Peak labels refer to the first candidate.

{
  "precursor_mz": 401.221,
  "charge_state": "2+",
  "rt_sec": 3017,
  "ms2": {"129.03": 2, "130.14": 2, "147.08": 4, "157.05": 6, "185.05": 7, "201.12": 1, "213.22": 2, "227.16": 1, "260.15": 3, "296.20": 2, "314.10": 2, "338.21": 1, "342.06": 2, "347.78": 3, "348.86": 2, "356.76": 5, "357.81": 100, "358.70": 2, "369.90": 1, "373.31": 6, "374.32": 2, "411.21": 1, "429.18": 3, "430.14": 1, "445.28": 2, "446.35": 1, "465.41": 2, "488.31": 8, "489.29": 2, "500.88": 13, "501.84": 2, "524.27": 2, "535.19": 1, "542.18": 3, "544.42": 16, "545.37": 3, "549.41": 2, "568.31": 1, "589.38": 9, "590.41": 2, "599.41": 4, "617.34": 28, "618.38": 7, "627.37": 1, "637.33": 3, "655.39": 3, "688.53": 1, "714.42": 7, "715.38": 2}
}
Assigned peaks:
130.14  y1-NH3
147.08  y1
157.05  a2
185.05  b2
260.15  y2
296.20  b3-H2O
357.81  y6++
373.31  y3
374.32  y3 13C
429.18  b4
430.14  b4 13C
488.31  y4
489.29  y4 13C
524.27  b5-H2O
542.18  b5
599.41  y5-H2O
617.34  y5
618.38  y5 13C
637.33  b6-H2O
655.39  b6
714.42  y6
715.38  y6 13C
Possible identities:
#1 SPEDLLK [0.99]
Chemical formula: C35H60N8O13 | Order not fixed by the main ion series: none

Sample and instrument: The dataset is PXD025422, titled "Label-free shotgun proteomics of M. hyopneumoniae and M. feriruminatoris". Organisms in this study: Mesomycoplasma hyopneumoniae 232 and Mycoplasma feriruminatoris. The sample: strain: 232; material: cells; medium: Hayflick medium without glucose with 0.5% sodium pyruvate; time: 48 h growth. The proteins had been digested by trypsin. Acquired on LTQ Orbitrap Velos with CID. Fragment masses are of low resolution, good to about 0.5 m/z.